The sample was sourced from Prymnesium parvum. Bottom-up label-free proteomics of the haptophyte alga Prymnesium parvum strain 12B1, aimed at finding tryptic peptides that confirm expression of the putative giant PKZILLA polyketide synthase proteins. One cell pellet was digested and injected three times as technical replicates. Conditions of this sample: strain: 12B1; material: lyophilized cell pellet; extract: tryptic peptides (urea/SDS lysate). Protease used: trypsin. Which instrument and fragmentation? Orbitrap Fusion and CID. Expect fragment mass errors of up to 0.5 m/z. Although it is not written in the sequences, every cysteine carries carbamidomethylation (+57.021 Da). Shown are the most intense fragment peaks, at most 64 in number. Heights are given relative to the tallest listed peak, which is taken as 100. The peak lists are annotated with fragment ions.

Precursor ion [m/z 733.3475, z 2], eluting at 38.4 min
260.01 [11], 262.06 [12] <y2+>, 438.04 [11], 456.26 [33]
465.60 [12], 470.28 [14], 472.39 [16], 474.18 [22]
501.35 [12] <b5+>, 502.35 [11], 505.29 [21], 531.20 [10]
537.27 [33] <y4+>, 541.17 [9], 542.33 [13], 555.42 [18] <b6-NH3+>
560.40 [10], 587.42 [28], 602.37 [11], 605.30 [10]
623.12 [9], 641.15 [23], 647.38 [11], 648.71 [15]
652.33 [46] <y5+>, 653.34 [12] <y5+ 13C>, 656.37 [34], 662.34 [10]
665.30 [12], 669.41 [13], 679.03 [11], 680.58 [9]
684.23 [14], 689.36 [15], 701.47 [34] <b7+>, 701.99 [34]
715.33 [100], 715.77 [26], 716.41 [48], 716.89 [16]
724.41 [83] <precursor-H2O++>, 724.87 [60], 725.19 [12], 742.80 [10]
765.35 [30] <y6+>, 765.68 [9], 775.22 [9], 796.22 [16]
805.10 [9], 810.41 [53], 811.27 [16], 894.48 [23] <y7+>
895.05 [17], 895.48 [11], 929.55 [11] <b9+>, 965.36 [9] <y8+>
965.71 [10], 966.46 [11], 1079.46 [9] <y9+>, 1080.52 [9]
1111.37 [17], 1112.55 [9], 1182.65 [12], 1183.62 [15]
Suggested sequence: LATTNAELDQM(+15.99)SR
Match confidence: very strong, 99%
PTMs: oxidation on M11
Error: -5.1 ppm
Bonds covered: 7 of 12
Protein: Uncharacterized protein (AB1Y20_001093, A0AB34JCY3)
Species: Prymnesium parvum
Order not shown by the fragments: L1-T4, Q10-M11, S12-R13